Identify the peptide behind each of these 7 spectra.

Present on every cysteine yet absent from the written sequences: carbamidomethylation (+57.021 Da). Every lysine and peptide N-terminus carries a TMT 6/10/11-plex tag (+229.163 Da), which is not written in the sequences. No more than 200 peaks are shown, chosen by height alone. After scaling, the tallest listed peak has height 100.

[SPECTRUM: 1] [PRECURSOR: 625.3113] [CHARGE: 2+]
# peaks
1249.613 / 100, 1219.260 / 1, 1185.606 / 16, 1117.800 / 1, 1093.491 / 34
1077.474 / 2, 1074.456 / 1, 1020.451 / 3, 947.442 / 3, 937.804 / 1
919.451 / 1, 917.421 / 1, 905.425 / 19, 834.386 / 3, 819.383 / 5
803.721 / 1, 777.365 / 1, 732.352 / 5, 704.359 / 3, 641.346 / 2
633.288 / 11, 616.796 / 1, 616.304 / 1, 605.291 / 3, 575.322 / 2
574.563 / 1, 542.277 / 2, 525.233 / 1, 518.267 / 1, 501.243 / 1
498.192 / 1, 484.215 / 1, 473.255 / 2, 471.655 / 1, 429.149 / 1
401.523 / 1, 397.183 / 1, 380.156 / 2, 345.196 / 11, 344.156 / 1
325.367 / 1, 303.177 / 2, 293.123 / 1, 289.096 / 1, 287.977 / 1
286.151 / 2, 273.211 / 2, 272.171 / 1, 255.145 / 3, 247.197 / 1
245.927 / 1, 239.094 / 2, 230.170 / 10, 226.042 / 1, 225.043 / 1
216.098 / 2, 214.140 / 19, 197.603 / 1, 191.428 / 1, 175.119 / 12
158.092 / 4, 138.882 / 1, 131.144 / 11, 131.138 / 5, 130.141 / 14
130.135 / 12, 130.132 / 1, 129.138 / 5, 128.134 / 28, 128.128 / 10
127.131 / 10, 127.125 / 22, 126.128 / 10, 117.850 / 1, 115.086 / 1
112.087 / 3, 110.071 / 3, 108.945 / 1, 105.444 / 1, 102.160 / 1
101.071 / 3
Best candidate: DAGCVSQQR, very high, 99%
Formula: C46[13C]4H85N16[15N]O18S
Intensity explained: 73%
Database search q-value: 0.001
Stretches of unproven order: none
Fragment ions: 175.119 y1, 303.177 y2, 518.267 y4, 777.365 y6, 834.386 y7, 905.425 y8, 345.196 b1, 473.255 b3, 633.288 b4, 732.352 b5, 819.383 b6, 947.442 b7, 158.092 y1-NH3, 286.151 y2-NH3, 501.243 y4-NH3, 605.291 a4, 704.359 a5, 919.451 a7, 616.304 prec-H2O^2, 616.796 prec-NH3^2, 1249.613 prec, 289.096 internal-AGC, 344.156 internal-SQQ, 101.071 Imm-Q, 112.087 Imm-R-NH3, 230.170 tag ion, 126.128 tag reporter, 127.125 tag reporter, 127.131 tag reporter, 128.128 tag reporter, 128.134 tag reporter, 129.138 tag reporter, 130.132 tag reporter, 130.135 tag reporter, 130.141 tag reporter, 131.138 tag reporter, 131.144 tag reporter

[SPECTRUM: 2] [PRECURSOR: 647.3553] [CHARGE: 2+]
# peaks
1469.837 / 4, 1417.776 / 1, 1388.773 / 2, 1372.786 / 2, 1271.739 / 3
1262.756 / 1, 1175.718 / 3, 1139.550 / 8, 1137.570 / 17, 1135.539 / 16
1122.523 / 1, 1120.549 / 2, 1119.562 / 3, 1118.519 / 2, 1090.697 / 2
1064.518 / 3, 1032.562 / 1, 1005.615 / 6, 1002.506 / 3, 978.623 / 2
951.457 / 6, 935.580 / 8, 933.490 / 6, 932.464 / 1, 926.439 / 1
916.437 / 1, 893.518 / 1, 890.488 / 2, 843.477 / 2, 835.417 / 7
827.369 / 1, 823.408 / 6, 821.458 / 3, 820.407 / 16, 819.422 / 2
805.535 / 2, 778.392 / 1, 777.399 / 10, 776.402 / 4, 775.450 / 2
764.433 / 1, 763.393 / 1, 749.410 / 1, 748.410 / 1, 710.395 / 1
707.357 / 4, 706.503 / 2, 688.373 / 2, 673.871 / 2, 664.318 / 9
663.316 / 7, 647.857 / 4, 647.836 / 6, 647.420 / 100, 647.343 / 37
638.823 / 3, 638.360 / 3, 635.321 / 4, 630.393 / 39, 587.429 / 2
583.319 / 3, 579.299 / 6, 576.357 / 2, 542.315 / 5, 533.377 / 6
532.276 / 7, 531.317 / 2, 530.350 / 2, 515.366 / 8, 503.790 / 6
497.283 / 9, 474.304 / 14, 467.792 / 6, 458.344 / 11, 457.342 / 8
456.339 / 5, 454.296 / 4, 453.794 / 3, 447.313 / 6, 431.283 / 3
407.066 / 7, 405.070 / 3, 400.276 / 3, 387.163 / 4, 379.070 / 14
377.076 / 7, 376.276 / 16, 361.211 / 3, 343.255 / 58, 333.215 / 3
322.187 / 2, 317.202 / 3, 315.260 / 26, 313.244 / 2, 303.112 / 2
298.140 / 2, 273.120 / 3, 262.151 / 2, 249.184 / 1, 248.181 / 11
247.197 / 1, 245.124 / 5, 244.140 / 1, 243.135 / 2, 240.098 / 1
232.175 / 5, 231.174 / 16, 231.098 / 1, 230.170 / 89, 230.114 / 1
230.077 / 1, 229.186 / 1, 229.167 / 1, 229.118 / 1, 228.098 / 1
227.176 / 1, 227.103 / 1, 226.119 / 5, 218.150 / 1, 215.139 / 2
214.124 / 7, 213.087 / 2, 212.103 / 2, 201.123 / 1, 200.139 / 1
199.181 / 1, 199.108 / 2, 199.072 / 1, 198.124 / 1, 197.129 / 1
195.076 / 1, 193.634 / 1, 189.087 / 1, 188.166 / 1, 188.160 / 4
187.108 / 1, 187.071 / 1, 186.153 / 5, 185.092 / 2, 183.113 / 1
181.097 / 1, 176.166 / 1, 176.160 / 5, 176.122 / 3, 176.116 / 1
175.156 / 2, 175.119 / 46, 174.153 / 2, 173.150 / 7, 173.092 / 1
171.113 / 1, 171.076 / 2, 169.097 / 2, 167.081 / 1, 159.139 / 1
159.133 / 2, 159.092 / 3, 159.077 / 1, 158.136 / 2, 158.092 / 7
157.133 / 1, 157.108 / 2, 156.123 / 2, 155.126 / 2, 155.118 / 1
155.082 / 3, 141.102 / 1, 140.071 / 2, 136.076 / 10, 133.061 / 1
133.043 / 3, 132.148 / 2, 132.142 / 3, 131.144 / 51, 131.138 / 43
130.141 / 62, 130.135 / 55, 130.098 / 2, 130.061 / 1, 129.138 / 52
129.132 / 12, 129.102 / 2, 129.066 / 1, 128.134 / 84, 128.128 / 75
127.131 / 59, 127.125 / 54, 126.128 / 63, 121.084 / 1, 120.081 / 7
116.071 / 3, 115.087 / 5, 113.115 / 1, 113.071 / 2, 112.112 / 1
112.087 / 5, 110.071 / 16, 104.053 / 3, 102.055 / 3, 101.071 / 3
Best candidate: LGMSSDLVSR, very high, 99%
Formula: C51[13C]4H97N14[15N]O18S
Intensity explained: 57%
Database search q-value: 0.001
Stretches of unproven order: S4-D6
Fragment ions: 175.119 y1, 262.151 y2, 474.304 y4, 763.393 y7, 951.457 y9, 343.255 b1, 400.276 b2, 531.317 b3, 820.407 b6, 933.490 b7, 1032.562 b8, 157.108 y1-H2O, 158.092 y1-NH3, 244.140 y2-H2O, 245.124 y2-NH3, 315.260 a1, 104.053 Imm-M, 112.087 Imm-R-NH3, 230.170 tag ion, 126.128 tag reporter, 127.125 tag reporter, 127.131 tag reporter, 128.128 tag reporter, 128.134 tag reporter, 129.132 tag reporter, 129.138 tag reporter, 130.135 tag reporter, 130.141 tag reporter, 131.138 tag reporter, 131.144 tag reporter, 132.142 tag reporter iso1, 132.148 tag reporter iso1, 176.122 y1 iso1, 231.174 tag ion iso1, 232.175 tag ion iso2

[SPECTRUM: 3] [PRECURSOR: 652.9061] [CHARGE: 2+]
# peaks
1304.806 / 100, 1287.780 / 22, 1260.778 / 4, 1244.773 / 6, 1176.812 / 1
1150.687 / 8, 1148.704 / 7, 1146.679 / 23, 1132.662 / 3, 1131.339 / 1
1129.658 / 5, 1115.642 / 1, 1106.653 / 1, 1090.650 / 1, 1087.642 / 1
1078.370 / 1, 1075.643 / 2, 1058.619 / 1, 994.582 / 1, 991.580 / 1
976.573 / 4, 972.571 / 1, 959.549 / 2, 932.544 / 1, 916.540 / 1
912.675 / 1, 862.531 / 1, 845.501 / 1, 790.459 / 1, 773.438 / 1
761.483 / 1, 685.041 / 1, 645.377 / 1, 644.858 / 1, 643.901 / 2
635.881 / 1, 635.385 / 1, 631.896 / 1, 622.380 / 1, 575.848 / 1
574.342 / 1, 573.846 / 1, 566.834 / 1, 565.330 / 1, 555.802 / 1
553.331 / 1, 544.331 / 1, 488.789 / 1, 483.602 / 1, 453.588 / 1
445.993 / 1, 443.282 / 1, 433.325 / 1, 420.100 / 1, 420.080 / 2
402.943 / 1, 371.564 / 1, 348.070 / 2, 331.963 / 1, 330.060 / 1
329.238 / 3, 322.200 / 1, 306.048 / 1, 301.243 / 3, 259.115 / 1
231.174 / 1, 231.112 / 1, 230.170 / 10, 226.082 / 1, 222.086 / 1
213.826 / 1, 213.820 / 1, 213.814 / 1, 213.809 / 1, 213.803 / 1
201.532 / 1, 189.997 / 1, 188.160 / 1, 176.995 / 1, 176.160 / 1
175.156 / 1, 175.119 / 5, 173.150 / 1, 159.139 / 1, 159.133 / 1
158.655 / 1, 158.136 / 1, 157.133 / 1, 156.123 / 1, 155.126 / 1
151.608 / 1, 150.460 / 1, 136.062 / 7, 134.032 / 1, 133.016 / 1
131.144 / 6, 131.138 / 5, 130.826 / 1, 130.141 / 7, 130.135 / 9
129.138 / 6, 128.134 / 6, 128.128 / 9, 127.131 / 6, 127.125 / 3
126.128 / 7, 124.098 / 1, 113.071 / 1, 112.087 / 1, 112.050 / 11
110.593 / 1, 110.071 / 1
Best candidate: VNTTQKR, high, 90%
Formula: C50[13C]8H103N15[15N]2O16
Intensity explained: 60%
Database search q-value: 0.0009
Stretches of unproven order: none
Fragment ions: 175.119 y1, 761.483 y4, 862.531 y5, 976.573 y6, 488.789 y6^2, 329.238 b1, 443.282 b2, 544.331 b3, 645.377 b4, 773.438 b5, 845.501 y5-NH3, 959.549 y6-NH3, 301.243 a1, 643.901 prec-H2O^2, 1304.806 prec, 112.087 Imm-R-NH3, 230.170 tag ion, 126.128 tag reporter, 127.125 tag reporter, 127.131 tag reporter, 128.128 tag reporter, 128.134 tag reporter, 129.138 tag reporter, 130.135 tag reporter, 130.141 tag reporter, 131.138 tag reporter, 131.144 tag reporter, 231.174 tag ion iso1

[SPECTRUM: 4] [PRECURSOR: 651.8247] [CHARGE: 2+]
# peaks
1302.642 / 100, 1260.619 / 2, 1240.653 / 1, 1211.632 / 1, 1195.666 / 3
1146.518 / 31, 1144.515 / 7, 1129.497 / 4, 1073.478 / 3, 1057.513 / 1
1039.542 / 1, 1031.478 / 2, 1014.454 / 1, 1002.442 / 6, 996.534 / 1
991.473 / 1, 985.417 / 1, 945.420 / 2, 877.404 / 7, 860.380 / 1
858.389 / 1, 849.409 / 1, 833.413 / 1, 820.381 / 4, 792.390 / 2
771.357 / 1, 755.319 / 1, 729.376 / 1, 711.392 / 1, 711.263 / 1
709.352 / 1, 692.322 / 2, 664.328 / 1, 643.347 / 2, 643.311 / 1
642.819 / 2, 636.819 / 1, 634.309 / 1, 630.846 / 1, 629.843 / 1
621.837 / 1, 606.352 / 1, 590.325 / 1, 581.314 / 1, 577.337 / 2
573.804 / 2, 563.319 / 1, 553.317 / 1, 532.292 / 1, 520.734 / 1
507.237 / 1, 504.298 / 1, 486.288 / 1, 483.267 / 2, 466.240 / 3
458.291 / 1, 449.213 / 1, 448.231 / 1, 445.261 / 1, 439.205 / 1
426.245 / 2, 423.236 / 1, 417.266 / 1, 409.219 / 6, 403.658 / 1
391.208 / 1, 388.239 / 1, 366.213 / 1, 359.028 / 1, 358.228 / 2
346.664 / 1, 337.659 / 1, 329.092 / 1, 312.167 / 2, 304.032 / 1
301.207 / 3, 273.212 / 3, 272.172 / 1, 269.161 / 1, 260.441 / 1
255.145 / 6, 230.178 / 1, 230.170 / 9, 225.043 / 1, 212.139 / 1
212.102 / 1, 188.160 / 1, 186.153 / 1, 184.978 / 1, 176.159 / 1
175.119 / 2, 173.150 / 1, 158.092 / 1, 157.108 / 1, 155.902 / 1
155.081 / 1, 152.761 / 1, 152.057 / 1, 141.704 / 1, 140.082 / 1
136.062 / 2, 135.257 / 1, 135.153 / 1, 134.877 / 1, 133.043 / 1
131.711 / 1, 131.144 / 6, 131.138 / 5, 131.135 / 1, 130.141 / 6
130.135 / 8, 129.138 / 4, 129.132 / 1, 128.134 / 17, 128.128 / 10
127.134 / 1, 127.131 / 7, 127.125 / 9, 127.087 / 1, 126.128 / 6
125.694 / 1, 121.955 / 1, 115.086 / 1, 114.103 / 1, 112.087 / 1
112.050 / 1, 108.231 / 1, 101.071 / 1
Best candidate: AGSSCQGPGPR, very high, 99%
Formula: C49[13C]4H88N17[15N]O18S
Intensity explained: 74%
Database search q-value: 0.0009
Stretches of unproven order: P8-G9
Fragment ions: 175.119 y1, 272.172 y2, 426.245 y4, 483.267 y5, 771.357 y7, 858.389 y8, 945.420 y9, 1002.442 y10, 301.207 b1, 358.228 b2, 445.261 b3, 532.292 b4, 692.322 b5, 820.381 b6, 877.404 b7, 1031.478 b9, 157.108 y1-H2O, 158.092 y1-NH3, 255.145 y2-NH3, 312.167 y3-NH3, 409.219 y4-NH3, 466.240 y5-NH3, 985.417 y10-NH3, 860.380 b7-NH3, 1014.454 b9-NH3, 273.212 a1, 417.266 a3, 504.298 a4, 664.328 a5, 792.390 a6, 849.409 a7, 642.819 prec-H2O^2, 643.311 prec-NH3^2, 1302.642 prec, 212.102 internal-GPG, 101.071 Imm-Q, 112.087 Imm-R-NH3, 133.043 Imm-C(cam), 230.170 tag ion, 126.128 tag reporter, 127.125 tag reporter, 127.131 tag reporter, 127.134 tag reporter, 128.128 tag reporter, 128.134 tag reporter, 129.132 tag reporter, 129.138 tag reporter, 130.135 tag reporter, 130.141 tag reporter, 131.135 tag reporter, 131.138 tag reporter, 131.144 tag reporter

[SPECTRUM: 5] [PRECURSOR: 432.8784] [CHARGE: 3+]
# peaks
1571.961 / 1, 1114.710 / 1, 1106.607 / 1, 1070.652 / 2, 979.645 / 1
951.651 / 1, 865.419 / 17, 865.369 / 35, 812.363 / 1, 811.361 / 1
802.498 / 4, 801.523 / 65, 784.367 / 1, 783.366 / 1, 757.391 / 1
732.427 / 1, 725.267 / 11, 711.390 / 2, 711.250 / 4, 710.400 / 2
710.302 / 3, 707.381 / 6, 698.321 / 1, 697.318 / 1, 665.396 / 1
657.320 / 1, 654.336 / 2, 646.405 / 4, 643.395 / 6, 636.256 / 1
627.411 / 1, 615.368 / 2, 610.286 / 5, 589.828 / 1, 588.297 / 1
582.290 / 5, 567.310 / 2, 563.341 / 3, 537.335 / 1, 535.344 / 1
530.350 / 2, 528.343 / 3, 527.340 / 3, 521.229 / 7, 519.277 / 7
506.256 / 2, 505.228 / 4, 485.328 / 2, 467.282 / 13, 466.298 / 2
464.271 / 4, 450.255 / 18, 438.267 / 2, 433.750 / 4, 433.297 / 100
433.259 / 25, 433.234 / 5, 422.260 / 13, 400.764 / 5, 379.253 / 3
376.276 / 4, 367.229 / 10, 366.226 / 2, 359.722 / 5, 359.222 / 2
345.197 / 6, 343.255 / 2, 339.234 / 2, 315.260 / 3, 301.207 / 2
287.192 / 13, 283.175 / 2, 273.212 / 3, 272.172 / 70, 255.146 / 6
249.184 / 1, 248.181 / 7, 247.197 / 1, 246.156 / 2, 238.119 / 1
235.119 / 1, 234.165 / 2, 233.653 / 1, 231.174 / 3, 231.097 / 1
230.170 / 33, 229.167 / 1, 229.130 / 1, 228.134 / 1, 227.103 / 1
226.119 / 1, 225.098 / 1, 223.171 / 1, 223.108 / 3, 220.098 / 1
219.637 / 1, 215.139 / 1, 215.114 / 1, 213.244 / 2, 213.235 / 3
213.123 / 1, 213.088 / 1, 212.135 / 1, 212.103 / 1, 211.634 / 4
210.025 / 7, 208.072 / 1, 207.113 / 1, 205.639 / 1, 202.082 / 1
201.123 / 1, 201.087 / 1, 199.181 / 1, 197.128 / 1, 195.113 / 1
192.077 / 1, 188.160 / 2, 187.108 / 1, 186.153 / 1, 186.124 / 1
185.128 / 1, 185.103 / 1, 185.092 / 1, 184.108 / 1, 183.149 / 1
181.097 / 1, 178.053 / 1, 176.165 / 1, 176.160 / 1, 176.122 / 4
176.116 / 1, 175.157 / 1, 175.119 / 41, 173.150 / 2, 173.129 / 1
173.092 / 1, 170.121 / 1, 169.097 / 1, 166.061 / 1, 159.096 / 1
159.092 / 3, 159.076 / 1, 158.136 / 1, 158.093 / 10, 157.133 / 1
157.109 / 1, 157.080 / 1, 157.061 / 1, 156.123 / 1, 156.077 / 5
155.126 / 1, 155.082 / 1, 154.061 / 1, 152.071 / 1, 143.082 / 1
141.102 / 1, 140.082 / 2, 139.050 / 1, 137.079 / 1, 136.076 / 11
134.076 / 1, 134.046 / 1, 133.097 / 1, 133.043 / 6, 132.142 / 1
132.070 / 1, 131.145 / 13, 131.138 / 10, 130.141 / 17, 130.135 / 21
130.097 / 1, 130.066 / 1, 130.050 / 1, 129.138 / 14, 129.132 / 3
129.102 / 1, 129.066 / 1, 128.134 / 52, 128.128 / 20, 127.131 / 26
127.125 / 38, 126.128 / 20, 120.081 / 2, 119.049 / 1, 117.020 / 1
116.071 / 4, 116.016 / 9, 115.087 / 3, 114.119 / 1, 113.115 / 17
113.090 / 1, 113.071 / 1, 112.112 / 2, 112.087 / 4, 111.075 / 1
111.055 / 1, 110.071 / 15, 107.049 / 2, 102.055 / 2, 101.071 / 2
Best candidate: GYCSNVDPR, high, 95%
Formula: C51[13C]4H86N15[15N]O18S
Intensity explained: 45%
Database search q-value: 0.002
Stretches of unproven order: V6-D7
Fragment ions: 175.119 y1, 272.172 y2, 287.192 b1, 450.255 b2, 610.286 b3, 697.318 b4, 811.361 b5, 157.109 y1-H2O, 158.093 y1-NH3, 255.146 y2-NH3, 422.260 a2, 582.290 a3, 783.366 a5, 112.087 Imm-R-NH3, 133.043 Imm-C(cam), 136.076 Imm-Y, 230.170 tag ion, 126.128 tag reporter, 127.125 tag reporter, 127.131 tag reporter, 128.128 tag reporter, 128.134 tag reporter, 129.132 tag reporter, 129.138 tag reporter, 130.135 tag reporter, 130.141 tag reporter, 131.138 tag reporter, 131.145 tag reporter, 113.090 Imm-R-NH3 iso1, 132.142 tag reporter iso1, 134.046 Imm-C(cam) iso1, 137.079 Imm-Y iso1, 176.122 y1 iso1, 231.174 tag ion iso1

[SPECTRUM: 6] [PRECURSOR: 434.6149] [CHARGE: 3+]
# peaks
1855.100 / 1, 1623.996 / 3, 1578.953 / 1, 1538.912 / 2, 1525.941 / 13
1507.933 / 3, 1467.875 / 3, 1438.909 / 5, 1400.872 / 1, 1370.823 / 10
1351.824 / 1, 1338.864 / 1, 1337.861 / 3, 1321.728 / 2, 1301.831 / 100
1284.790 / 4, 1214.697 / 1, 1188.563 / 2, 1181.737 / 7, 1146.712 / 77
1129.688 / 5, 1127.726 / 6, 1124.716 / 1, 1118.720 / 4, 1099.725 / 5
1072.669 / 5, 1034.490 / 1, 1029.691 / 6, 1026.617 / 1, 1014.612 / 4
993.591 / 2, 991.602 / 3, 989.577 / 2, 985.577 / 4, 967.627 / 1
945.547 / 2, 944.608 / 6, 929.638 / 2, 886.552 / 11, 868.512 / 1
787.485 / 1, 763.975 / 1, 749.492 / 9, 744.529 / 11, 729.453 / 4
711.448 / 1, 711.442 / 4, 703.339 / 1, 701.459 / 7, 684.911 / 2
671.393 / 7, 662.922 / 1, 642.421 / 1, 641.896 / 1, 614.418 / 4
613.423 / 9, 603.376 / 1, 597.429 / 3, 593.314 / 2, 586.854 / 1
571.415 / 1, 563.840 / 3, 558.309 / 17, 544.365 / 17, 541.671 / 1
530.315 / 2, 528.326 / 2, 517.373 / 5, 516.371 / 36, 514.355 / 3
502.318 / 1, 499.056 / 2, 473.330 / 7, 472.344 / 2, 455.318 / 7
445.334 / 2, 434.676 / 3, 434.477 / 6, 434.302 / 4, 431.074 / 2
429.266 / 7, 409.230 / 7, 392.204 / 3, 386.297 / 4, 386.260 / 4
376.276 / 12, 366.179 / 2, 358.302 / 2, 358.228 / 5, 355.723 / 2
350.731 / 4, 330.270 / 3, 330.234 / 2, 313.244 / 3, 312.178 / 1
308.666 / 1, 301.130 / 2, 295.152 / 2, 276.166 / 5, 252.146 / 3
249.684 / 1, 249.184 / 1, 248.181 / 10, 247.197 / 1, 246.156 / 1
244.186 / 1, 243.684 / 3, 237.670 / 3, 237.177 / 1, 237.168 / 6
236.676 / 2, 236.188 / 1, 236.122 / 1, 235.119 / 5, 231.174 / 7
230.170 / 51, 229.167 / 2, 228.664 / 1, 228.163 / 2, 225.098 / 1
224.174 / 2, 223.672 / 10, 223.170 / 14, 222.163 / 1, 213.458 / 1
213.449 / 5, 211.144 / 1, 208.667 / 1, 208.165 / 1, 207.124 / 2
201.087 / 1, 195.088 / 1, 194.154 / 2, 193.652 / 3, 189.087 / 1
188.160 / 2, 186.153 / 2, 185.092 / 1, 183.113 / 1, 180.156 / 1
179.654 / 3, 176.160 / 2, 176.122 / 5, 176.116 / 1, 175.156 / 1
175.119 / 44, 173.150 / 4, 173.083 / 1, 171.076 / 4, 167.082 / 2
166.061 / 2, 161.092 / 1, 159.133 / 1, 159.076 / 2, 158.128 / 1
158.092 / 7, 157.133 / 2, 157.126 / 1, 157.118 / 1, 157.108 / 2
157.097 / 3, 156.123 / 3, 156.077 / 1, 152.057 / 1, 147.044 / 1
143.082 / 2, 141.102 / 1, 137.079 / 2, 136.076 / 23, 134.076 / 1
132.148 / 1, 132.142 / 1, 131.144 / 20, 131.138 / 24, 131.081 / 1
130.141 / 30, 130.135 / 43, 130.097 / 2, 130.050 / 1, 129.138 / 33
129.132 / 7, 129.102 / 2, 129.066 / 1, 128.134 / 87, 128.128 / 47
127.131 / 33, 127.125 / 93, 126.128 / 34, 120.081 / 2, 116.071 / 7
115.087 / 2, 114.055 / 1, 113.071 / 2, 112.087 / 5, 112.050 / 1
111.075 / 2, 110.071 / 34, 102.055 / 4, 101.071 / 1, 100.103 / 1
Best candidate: QAEIVKR, high, 90%
Formula: C52[13C]8H106N14[15N]2O15
Intensity explained: 54%
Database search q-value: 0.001
Stretches of unproven order: V5-K6
Fragment ions: 175.119 y1, 744.529 y4, 944.608 y6, 358.228 b1, 429.266 b2, 558.309 b3, 671.393 b4, 1127.726 b6, 157.108 y1-H2O, 158.092 y1-NH3, 614.418 y3-NH3, 330.234 a1, 530.315 a3, 1099.725 a6, 1301.831 prec, 101.071 Imm-Q, 102.055 Imm-E, 112.087 Imm-R-NH3, 230.170 tag ion, 126.128 tag reporter, 127.125 tag reporter, 127.131 tag reporter, 128.128 tag reporter, 128.134 tag reporter, 129.132 tag reporter, 129.138 tag reporter, 130.135 tag reporter, 130.141 tag reporter, 131.138 tag reporter, 131.144 tag reporter, 132.142 tag reporter iso1, 132.148 tag reporter iso1, 176.122 y1 iso1, 231.174 tag ion iso1

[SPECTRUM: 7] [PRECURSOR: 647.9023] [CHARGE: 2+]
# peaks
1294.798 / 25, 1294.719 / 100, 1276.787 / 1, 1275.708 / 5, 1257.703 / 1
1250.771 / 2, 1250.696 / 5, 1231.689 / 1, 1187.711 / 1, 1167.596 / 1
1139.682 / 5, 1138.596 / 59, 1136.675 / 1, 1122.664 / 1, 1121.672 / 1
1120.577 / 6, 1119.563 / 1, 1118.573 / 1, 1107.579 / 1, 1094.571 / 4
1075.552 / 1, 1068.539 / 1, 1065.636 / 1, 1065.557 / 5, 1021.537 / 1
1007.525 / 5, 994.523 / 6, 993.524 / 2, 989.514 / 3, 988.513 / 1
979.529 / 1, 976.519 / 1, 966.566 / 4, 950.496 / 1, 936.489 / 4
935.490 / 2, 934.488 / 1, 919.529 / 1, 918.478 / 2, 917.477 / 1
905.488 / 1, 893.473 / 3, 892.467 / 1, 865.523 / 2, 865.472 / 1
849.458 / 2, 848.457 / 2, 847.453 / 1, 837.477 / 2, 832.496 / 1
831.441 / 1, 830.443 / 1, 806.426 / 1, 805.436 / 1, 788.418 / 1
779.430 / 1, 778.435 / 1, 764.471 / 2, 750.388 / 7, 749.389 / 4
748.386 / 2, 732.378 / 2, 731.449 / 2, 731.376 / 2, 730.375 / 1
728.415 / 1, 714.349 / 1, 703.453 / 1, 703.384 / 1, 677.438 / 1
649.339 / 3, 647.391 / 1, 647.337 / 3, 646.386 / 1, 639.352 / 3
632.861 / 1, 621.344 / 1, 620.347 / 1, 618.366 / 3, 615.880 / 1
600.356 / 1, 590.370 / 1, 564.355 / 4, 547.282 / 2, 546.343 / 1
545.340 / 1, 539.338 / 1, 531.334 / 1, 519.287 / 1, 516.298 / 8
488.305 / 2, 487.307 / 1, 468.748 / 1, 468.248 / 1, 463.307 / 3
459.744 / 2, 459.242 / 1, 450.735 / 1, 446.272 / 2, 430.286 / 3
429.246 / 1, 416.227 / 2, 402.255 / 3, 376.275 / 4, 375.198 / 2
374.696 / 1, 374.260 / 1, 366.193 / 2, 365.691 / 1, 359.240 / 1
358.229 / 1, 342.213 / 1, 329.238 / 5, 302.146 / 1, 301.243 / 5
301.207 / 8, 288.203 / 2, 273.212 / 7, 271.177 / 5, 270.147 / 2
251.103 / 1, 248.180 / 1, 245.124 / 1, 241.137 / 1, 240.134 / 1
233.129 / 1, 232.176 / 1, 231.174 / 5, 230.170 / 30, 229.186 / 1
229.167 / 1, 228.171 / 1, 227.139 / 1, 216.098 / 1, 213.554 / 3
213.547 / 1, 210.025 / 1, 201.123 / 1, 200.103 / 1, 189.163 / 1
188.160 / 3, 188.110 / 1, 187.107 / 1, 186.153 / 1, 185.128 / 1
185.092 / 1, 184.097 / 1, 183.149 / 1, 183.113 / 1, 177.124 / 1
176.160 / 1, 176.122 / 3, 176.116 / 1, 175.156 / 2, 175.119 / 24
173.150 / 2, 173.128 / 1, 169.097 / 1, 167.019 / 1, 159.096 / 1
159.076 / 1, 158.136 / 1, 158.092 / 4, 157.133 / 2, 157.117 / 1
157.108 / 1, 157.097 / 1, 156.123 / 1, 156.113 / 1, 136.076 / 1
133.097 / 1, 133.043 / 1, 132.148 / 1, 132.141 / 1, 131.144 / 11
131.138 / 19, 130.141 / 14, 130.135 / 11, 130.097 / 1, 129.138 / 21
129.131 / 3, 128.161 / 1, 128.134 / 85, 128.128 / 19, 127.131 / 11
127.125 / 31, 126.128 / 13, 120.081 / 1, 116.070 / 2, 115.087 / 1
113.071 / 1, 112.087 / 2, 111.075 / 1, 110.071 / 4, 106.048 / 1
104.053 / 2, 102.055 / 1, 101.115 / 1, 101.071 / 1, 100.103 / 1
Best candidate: VTTSITSK, high, 90%
Formula: C51[13C]8H105N11[15N]2O18
Intensity explained: 45%
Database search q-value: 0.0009
Stretches of unproven order: none
Fragment ions: 376.275 y1, 463.307 y2, 564.355 y3, 677.438 y4, 764.471 y5, 865.523 y6, 966.566 y7, 329.238 b1, 430.286 b2, 531.334 b3, 618.366 b4, 731.449 b5, 832.496 b6, 919.529 b7, 546.343 y3-H2O, 600.356 b4-H2O, 301.243 a1, 590.370 a4, 703.453 a5, 1294.798 prec, 230.170 tag ion, 126.128 tag reporter, 127.125 tag reporter, 127.131 tag reporter, 128.128 tag reporter, 128.134 tag reporter, 129.131 tag reporter, 129.138 tag reporter, 130.135 tag reporter, 130.141 tag reporter, 131.138 tag reporter, 131.144 tag reporter, 132.141 tag reporter iso1, 132.148 tag reporter iso1, 231.174 tag ion iso1, 232.176 tag ion iso2

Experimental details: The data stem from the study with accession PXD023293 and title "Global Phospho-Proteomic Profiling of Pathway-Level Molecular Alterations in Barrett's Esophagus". The sample comes from Homo sapiens. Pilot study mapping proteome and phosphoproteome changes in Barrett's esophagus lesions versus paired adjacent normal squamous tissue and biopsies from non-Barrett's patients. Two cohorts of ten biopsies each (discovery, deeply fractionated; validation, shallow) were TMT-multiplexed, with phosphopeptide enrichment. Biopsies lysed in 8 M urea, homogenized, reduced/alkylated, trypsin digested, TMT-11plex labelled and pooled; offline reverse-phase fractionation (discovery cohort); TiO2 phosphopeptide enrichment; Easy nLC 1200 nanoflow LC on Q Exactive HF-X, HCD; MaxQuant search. Protein digestion was performed with trypsin. Spectra from Q Exactive HF-X. The peak lists were processed by MaxQuant, which moves fragments of known charge to their 1+ m/z.